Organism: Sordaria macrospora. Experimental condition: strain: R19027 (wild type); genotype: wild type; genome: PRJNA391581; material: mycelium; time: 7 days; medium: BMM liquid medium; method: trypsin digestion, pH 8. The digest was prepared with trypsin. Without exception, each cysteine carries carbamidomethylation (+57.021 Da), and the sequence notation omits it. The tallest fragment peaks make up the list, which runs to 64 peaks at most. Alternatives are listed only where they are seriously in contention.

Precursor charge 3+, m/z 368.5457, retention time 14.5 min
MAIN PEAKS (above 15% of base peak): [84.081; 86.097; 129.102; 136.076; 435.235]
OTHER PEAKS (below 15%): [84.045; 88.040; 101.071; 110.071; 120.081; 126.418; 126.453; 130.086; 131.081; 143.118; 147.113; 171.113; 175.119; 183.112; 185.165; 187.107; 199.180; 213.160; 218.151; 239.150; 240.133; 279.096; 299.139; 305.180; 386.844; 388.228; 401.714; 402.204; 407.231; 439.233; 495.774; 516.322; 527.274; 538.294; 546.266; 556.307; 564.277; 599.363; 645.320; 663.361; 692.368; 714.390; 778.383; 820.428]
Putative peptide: IIVDM[+15.9949]GGVRK, very likely, 90%
Modified residues: oxidation on M5; Mass error: -1.4 ppm; Share of listed intensity explained: 60%; Residues the ladder does not order: G7-R9
What each peak is:
147.11	y1
516.32	y5
663.36	y6
778.38	y7
439.23	y8++
495.77	y9++
645.32	b6
129.10	y1-H2O
130.09	y1-NH3
599.36	y6-CH4SO
714.39	y7-CH4SO
407.23	y8-CH4SO++
199.18	a2
185.17	IV-CO internal
213.16	IV internal
84.08	Imm-K-NH3
86.10	Imm-L/I
88.04	Imm-D